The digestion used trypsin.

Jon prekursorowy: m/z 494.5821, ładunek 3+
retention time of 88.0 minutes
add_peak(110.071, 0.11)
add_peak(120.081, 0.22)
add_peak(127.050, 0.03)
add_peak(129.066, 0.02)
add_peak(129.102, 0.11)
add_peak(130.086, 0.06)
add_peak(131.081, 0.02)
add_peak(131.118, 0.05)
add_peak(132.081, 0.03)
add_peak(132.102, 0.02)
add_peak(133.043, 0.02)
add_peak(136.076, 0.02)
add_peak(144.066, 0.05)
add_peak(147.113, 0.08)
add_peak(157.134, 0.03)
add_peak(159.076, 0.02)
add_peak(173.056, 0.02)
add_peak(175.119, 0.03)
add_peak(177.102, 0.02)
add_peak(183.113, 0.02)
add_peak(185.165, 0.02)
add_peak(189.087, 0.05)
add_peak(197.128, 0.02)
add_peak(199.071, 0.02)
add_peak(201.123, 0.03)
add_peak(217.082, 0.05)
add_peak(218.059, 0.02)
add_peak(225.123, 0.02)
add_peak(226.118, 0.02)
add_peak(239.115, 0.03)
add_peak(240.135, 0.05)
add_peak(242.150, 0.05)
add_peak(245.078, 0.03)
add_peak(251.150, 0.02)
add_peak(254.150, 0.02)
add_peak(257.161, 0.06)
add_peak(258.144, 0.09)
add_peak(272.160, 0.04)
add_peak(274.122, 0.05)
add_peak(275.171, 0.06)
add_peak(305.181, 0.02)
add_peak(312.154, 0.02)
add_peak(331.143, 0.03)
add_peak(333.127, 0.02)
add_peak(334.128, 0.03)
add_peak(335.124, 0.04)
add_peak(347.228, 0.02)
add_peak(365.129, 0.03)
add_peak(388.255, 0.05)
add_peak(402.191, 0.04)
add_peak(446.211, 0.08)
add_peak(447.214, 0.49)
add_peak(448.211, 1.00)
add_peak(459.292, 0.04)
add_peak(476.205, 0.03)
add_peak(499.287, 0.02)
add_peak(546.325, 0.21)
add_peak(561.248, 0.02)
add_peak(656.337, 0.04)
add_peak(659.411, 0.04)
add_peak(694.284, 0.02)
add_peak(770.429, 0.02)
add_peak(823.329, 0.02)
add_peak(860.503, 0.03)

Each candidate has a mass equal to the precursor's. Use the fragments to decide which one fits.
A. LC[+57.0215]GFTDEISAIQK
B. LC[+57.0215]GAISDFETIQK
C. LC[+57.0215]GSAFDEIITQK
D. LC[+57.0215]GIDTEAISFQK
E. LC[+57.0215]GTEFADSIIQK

LC[+57.0215]GFTDEISAIQK, candidate A. Number of matched b and y ions: 10 for A, 5 for B, 4 for C, 4 for D and 5 for E.

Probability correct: 99%
Identified fragments: 147.113 = y1 +K; 275.171 = y2 +Q; 388.255 = y3 +I; 459.292 = y4 +A; 546.325 = y5 +S; 659.411 = y6 +I; 274.122 = b2 +LC[+57.0215]; 331.143 = b3 +G; 694.284 = b6 +FTD; 823.329 = b7 +E; 129.102 = y1-H2O; 130.086 = y1-NH3; 257.161 = y2-H2O; 258.144 = y2-NH3; 561.248 = b5-H2O; 254.150 = int ISA-H2O; 272.160 = int ISA; 365.129 = int C[+57.0215]GF; 120.081 = immonium F; 133.043 = immonium C(cam)